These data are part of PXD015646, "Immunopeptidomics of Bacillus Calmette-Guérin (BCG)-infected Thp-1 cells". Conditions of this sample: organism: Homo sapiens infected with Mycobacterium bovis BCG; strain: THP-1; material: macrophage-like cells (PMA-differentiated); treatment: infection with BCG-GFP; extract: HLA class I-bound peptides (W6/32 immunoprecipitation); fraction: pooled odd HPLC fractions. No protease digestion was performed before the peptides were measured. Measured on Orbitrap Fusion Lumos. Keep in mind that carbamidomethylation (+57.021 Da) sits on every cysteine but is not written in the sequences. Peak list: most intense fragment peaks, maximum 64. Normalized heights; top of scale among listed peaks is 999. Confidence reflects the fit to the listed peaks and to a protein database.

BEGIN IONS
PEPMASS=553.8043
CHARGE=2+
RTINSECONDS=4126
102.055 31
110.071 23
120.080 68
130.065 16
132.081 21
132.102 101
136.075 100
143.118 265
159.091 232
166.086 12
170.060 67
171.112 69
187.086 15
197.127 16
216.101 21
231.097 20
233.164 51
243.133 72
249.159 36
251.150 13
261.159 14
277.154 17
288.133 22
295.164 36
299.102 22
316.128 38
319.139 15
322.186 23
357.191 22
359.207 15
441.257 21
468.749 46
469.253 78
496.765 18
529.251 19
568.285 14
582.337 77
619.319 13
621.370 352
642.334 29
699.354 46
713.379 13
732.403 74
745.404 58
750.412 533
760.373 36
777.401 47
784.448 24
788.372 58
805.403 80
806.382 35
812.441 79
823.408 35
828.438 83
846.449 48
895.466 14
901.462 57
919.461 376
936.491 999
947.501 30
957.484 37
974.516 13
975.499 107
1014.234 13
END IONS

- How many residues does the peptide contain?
  Peptide length = 9 residues.

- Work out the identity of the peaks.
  {"y1": 132.102, "y2": 295.164, "y5": 621.370, "y6": 750.412, "y7": 936.491, "y7^2+": 468.749, "b2": 171.112, "b3": 357.191, "b6": 699.354, "b7": 812.441, "b8": 975.499, "y2-18": 277.154, "y6-18": 732.403, "y7-17": 919.461, "b8-18": 957.484, "a2": 143.118, "a7": 784.448, "a8": 947.501, "internal-WE-28": 288.133, "internal-WE": 316.128, "internal-WEGR": 529.251, "immonium E": 102.055, "immonium Y": 136.075, "immonium W": 159.091}

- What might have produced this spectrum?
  {"AVWEGRIYI": "confident, 99%"}